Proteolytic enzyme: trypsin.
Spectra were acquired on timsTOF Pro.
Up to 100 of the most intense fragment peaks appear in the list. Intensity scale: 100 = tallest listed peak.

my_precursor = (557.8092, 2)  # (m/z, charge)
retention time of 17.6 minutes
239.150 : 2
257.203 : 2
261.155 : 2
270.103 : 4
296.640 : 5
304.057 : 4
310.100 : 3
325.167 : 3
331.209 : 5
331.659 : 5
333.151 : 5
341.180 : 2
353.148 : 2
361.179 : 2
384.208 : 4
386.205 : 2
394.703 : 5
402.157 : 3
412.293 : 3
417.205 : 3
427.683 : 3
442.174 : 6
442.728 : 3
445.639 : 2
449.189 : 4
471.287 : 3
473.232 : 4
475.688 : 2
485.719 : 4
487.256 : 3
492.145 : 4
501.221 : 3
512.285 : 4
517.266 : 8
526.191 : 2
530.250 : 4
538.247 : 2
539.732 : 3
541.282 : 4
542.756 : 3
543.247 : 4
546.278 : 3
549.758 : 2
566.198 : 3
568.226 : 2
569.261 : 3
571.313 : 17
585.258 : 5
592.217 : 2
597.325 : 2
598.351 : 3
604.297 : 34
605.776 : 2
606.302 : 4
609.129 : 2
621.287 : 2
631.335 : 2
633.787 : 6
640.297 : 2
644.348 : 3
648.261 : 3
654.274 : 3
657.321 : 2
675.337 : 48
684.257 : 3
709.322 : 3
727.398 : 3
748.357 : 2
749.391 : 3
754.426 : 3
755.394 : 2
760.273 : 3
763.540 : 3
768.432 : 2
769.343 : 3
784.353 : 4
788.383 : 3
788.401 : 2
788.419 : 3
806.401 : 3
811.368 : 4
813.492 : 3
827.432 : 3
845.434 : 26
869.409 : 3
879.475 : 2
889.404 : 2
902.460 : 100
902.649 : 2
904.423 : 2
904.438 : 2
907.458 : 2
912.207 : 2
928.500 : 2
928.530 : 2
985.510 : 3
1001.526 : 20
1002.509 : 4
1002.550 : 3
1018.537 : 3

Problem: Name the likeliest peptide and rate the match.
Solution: LVGGLASENVR
Confidence in the match: 99%
Runners-up: none

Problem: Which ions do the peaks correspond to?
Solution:
386.205,y7-NH3^2
402.157,internal ASEN
442.728,y9-H2O^2
517.266,y4
598.351,b7
604.297,y5
657.321,y6-H2O
675.337,y6
727.398,b8
788.419,y7
827.432,y8-H2O
845.434,y8
902.460,y9
1001.526,y10

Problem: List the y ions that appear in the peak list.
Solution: y4, y5, y6, y7, y8, y9 and y10.